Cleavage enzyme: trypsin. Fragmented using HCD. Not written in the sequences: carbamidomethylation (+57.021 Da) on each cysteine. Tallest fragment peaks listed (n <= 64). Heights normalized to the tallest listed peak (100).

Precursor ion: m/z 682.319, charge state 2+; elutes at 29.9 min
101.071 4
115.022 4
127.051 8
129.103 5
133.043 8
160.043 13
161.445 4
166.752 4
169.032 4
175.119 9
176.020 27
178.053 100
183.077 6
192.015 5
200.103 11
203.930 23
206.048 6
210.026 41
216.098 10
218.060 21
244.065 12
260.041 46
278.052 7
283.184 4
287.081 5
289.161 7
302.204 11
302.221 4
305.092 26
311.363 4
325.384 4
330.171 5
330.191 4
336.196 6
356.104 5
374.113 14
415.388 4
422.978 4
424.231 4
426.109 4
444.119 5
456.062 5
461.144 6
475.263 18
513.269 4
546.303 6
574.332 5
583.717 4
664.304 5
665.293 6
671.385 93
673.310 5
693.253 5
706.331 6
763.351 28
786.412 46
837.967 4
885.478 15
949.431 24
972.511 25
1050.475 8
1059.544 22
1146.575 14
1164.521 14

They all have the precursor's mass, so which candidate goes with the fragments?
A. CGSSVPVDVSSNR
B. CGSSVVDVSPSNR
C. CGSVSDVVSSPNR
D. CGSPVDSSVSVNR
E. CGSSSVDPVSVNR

The peptide is CGSSSVDPVSVNR (E). Count of matched b and y ions: 7 for A, 8 for B, 7 for C, 8 for D and 14 for E.

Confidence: almost certain, 99%
Assigned peaks:
- a1, 133.043
- y1, 175.119
- b2, 218.060
- b3-H2O, 287.081
- y2, 289.161
- b3, 305.092
- y6++, 336.196
- b4-H2O, 374.113
- b5-H2O, 461.144
- y4, 475.263
- y5, 574.332
- y6, 671.385
- prec-H2O++, 673.310
- b7, 693.253
- y7, 786.412
- y8, 885.478
- y9, 972.511
- y10, 1059.544
- y11, 1146.575